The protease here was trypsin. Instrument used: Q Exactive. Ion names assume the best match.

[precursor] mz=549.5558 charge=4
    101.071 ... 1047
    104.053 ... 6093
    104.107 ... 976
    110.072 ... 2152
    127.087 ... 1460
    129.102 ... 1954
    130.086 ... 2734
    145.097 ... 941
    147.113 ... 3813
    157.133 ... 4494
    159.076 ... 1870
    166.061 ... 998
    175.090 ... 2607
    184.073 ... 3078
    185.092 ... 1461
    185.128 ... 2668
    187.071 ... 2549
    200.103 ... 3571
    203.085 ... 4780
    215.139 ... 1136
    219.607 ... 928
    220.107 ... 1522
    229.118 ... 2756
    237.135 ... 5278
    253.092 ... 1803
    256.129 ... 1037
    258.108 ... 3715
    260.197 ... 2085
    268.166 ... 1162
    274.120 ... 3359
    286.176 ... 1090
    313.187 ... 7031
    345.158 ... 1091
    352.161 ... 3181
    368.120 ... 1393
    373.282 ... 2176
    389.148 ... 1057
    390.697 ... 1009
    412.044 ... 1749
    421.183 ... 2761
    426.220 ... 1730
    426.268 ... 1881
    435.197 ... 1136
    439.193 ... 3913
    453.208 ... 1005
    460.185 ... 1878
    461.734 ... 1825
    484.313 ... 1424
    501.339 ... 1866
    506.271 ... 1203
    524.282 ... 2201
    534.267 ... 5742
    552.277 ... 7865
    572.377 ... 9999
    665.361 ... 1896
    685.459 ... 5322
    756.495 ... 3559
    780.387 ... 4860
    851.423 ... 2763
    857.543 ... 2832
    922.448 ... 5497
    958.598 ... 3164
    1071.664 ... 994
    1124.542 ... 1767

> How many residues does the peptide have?
It has 21 residues.

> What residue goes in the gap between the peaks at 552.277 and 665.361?
The spacing comes out at 113.084. That corresponds to leucine or isoleucine (L/I), residue mass 113.084.

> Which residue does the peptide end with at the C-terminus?
K = lysine.

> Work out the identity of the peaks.
147.113 -> y1 | 260.197 -> y2 | 373.282 -> y3 | 501.339 -> y4 | 572.377 -> y5 | 685.459 -> y6 | 756.495 -> y7 | 857.543 -> y8 | 958.598 -> y9 | 1071.664 -> y10 | 237.135 -> b2 | 352.161 -> b3 | 439.193 -> b4 | 552.277 -> b5 | 665.361 -> b6 | 780.387 -> b7 | 390.697 -> b7(2+) | 851.423 -> b8 | 426.220 -> b8(2+) | 461.734 -> b9(2+) | 1124.542 -> b11 | 129.102 -> y1-H2O | 130.086 -> y1-NH3 | 484.313 -> y4-NH3 | 421.183 -> b4-H2O | 534.267 -> b5-H2O | 524.282 -> a5 | 157.133 -> int. AI-CO | 159.076 -> int. DA-CO | 175.090 -> int. AM-CO | 185.128 -> int. AI | 187.071 -> int. DA | 200.103 -> int. AQ | 203.085 -> int. AM | 215.139 -> int. IT | 229.118 -> int. LD | 253.092 -> int. HD | 258.108 -> int. DAA | 268.166 -> int. AIT-H2O | 274.120 -> int. AAM | 286.176 -> int. AIT | 313.187 -> int. IAQ | 345.158 -> int. AAMA | 389.148 -> int. DAAM | 426.268 -> int. IAQL | 453.208 -> int. HDSI | 101.071 -> Imm-Q | 104.053 -> Imm-M | 110.072 -> Imm-H

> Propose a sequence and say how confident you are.
VHDSILDAAMAITTAIAQLIK (very high, 99%)

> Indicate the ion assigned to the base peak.
The ion at m/z 572.377 is y5, corresponding to the last 5 residues (AQLIK), charge 1+.

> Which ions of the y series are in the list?
y1, y2, y3, y4, y5, y6, y7, y8, y9 and y10.